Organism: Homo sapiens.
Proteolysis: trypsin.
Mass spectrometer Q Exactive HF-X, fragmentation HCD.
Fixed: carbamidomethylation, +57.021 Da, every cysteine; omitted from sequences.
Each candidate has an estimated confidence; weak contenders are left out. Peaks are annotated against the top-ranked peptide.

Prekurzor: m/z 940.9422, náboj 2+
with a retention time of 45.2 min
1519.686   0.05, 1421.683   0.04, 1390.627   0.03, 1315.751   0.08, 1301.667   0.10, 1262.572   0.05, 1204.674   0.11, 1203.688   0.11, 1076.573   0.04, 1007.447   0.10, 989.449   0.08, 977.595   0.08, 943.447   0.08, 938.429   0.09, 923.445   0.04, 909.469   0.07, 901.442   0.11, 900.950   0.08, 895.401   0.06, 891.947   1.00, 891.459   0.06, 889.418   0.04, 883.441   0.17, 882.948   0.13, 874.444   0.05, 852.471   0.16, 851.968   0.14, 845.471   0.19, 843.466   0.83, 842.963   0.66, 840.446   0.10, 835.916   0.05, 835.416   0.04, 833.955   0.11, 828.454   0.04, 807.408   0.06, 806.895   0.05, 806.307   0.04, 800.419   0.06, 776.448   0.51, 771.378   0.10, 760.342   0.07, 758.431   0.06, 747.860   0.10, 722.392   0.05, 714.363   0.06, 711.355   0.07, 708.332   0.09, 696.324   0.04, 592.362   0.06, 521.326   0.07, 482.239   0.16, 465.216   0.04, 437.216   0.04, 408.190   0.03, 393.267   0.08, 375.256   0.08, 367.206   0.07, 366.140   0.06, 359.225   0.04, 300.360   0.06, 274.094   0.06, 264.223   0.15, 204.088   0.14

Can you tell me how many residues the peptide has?
Its length is 18 residues.

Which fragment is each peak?
y(2)	264.223
y(3)	393.267
y(4)	521.326
y(5)	592.362
y(7)	776.448
y(8)	943.447
y(11)	1301.667
b(9)	806.307
b(10)	938.429
y(3)-H2O	375.256
y(7)-H2O	758.431
y(8)-H3PO4	845.471
y(9)-H3PO4	977.595
y(11)-H3PO4	1203.688
y(13)-H3PO4++	714.363
y(15)-H3PO4++	771.378
y(16)-H3PO4++	806.895
y(17)-H3PO4++	835.416
b(7)-H3PO4	482.239
b(9)-H3PO4	708.332
b(10)-H3PO4	840.446
b(11)-H3PO4	1007.447
b(14)-H3PO4	1262.572
b(15)-H3PO4	1390.627
b(16)-H3PO4	1519.686
b(16)-H3PO4++	760.342
precursor-H3PO4++	891.947
PEK[Label:2H(4)] internal	359.225
y(17)-H3PO4++ M+1	835.916

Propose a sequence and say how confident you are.
  LGAGGGS[Phospho]PEK[Label:2H(4)]S[Phospho]PSAQELK[Label:2H(4)] (confidence 99%)

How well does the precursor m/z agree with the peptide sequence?
The expected m/z is 940.9358, making the error +6.9 ppm.

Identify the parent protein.
E3 ubiquitin-protein ligase CHIP (STUB1, Q9UNE7), residues 13 to 30.